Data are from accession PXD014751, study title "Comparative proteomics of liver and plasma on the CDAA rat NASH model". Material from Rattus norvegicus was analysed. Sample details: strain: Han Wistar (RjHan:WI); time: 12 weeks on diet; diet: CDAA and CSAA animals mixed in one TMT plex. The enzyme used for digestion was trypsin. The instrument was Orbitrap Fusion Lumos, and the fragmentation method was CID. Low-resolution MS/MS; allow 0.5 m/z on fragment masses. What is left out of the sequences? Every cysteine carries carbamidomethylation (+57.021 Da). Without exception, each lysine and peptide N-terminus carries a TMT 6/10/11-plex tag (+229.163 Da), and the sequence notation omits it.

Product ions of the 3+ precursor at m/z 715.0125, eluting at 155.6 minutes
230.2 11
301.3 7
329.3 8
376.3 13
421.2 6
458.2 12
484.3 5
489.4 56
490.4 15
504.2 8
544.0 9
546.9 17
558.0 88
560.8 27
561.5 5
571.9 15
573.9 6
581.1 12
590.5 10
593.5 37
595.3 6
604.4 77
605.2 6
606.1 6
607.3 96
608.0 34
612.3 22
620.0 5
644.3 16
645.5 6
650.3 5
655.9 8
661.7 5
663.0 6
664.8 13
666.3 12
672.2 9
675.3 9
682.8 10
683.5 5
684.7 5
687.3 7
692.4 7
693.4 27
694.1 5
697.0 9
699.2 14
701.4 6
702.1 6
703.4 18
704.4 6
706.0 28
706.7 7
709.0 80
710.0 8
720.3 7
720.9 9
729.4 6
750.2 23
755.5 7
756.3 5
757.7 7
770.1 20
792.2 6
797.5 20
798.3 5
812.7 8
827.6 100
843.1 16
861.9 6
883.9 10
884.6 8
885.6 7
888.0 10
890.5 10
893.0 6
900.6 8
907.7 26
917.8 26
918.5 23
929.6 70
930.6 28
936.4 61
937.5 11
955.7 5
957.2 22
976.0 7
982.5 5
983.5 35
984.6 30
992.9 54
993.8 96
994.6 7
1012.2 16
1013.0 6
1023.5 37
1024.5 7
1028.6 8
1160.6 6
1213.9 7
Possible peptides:
1. VYTGFWHSPECEFVR, secure
Modifications: only the fixed ones
Monoisotopic mass: 2142.0196 Da
Precursor error: -1.8 ppm
Bond coverage: 7 of 14
Protein: Argininosuccinate synthase (Ass1, P09034)
Position in protein: 321-335
Protein's organism: Rattus norvegicus
Cleavage: one end was not made by the enzyme
Order not shown by the fragments: Y2-T3, F5-W6, P9-E12, F13-R15
Fragment ions: 301.3 [a1] | 329.3 [b1] | 421.2 [y3] | 560.8 [b7^2] | 571.9 [y9-H2O^2] | 581.1 [y9^2] | 593.5 [b3] | 604.4 [b8^2] | 650.3 [b4] | 692.4 [y5-H2O] | 693.4 [y5-NH3] | 709.0 [precursor-H2O^3] | 797.5 [b5 or b11^2] | 861.9 [b12^2] | 936.4 [y7] | 937.5 [y7 13C] | 983.5 [b6] | 1023.5 [y8] | 1024.5 [y8 13C] | 1160.6 [y9]